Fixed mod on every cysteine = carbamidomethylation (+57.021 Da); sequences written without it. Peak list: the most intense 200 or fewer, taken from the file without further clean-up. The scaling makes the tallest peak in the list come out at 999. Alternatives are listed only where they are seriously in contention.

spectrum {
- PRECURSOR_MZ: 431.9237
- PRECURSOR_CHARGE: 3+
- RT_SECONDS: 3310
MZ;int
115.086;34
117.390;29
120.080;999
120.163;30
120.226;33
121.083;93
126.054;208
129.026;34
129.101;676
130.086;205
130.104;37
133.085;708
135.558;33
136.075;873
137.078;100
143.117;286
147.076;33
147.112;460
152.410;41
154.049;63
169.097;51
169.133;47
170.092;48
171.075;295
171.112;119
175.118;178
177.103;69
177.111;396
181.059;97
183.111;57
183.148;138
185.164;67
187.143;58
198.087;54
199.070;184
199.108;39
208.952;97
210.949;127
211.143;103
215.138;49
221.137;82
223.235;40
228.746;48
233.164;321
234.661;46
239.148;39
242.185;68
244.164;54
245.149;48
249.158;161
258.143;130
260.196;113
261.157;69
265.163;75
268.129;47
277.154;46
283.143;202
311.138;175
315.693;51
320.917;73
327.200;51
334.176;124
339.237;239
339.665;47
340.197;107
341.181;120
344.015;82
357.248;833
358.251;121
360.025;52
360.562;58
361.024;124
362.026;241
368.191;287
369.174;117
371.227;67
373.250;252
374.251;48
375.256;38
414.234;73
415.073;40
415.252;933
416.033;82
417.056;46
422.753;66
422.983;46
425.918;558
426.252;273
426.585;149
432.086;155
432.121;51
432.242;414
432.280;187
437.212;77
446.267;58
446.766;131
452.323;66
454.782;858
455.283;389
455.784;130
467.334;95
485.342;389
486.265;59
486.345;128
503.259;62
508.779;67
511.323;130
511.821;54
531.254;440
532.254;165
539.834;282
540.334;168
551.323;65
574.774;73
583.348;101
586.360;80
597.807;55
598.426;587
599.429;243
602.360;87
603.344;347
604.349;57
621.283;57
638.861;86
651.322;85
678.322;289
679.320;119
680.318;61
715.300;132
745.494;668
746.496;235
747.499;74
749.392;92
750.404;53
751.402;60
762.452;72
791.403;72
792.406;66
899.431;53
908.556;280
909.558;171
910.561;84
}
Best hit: QSGLYFIKPLK, probability 99%
Elemental formula: C63H100N14O15
Calculated mass: 1292.7493 Da
Error: +0.0 ppm
Matched intensity: 64%
Backbone bonds with an ion: 10 of 10
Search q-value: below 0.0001
Matched peaks:
ion	m/z
imm. F	120.08
imm. Y	136.08
y7++	454.78
y3	357.25
y1-H2O	129.10
y6	745.49
y5	598.43
precursor-H2O+++	425.92
y1	147.11
b5-H2O	531.25
y4	485.34
y7++ 13C	455.28
FI-CO internal	233.16
b6-H2O	678.32
b4-H2O	368.19
GL-CO internal	143.12
y9++	539.83
y7	908.56
precursor-H2O+++ 13C	426.25
y6++	373.25
y5 13C	599.43
y3-H2O	339.24
y6 13C	746.50
y1-NH3	130.09
YF-CO internal	283.14
b2-NH3	199.07
YF internal	311.14
y7 13C	909.56
y9++ 13C	540.33
b5-H2O 13C	532.25
LY-CO internal	249.16
precursor-H2O+++ 13C2	426.59
PL-CO internal	183.15
SGL internal	258.14
y8++	511.32
y7++ 13C2	455.78
y4 13C	486.35
GLY internal	334.18
y3 13C	358.25
GL internal	171.11
b6-H2O 13C	679.32
b4-NH3	369.17
y2	260.20
PL internal	211.14
y10++	583.35
imm. Y 13C	137.08
y4-H2O	467.33
imm. F 13C	121.08
y7 13C2	910.56
y6 13C2	747.50
b7-H2O	791.40
FI internal	261.16
y2-H2O	242.19
b9-H2O++	508.78
b7-H2O 13C	792.41
IKPL internal	452.32
b6-H2O 13C2	680.32
y7-NH3++	446.27
b2-H2O	198.09
y8++ 13C	511.82
LY internal	277.15
y4-NH3++	234.66
y1-H2O 13C	130.10

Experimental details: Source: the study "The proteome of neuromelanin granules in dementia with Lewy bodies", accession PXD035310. Material from Homo sapiens was analysed. The proteins were cleaved with trypsin. Setup: Orbitrap Fusion Lumos, HCD.